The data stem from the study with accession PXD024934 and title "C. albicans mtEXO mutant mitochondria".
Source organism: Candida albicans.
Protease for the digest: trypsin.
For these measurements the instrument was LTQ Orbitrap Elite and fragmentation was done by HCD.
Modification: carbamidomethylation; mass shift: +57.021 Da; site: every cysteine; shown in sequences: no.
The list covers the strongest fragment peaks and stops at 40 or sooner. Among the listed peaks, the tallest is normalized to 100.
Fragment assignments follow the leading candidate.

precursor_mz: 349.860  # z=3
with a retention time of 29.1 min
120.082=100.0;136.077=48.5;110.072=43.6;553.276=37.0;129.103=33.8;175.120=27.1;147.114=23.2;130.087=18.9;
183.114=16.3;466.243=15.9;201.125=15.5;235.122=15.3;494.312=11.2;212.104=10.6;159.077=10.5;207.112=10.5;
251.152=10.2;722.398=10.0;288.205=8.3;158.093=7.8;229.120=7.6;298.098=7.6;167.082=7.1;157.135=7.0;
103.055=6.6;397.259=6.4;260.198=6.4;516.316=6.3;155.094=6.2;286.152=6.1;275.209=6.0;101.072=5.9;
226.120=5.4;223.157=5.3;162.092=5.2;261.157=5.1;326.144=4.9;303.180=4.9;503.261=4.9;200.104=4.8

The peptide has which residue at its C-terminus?
The residue is lysine (K).

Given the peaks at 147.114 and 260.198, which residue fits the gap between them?
Peak-to-peak difference 113.084; matches leucine or isoleucine (L/I), residue mass 113.084.

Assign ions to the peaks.
imm H: 110.072
y_1-H2O: 129.103
y_1: 147.114
y_1-NH3: 130.087
a_2: 201.125
y_4: 494.312
y_6: 722.398
b_2: 229.120
y_3: 397.259
y_2: 260.198

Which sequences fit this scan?
1) LDPNNPHIK [99%]

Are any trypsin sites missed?
No, none.